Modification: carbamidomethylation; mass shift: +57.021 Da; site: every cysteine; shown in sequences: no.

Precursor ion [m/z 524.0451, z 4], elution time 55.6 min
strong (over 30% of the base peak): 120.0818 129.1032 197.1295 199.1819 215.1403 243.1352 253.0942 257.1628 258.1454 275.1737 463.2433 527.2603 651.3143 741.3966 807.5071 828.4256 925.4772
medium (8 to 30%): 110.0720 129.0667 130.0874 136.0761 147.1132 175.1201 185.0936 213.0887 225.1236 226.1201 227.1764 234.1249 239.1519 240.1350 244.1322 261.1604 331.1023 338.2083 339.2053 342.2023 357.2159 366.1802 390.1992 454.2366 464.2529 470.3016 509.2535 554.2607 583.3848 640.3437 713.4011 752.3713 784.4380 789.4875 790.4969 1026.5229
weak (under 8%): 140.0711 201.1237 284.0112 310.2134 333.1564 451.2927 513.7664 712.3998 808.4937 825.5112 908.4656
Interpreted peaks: 110.0720 (Imm-H), 129.1032 (y1-H2O), 130.0874 (y1-NH3), 147.1132 (y1), 185.0936 (internal PS), 199.1819 (internal LL-CO), 215.1403 (a2), 225.1236 (b2-H2O), 227.1764 (internal LL), 243.1352 (b2), 244.1322 (internal DK), 253.0942 (internal HD), 257.1628 (y2-H2O), 258.1454 (y2-NH3), 275.1737 (y2), 338.2083 (b3-H2O), 342.2023 (internal LLD), 357.2159 (internal LDK), 366.1802 (internal LHD), 390.1992 (y3), 451.2927 (b4-H2O), 454.2366 (y8-H2O++), 463.2433 (y8++), 470.3016 (internal LLDK), 509.2535 (y4-H2O), 513.7664 (y9++), 527.2603 (y4), 640.3437 (y5), 651.3143 (internal PSTLHD), 741.3966 (y6), 807.5071 (b7-H2O), 825.5112 (b7), 828.4256 (y7), 925.4772 (y8), 1026.5229 (y9)
Rank 1: ELLLDKLLETPSTLHDQK
Estimated probability: 99%
Modified residues: none | Molecular formula: C93H157N23O31 | Calculated mass: 2092.1416 Da | Share of listed intensity explained: 73% | Cleavages seen: 11 of 17 | Taxon: Homo sapiens | Neutral mass: 2092.151 Da | Order taken from the database: E1-L2, L3-L7, L8-E9

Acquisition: The sample material stems from Homo sapiens. The digest was prepared with trypsin. Ion dissociation was performed by HCD.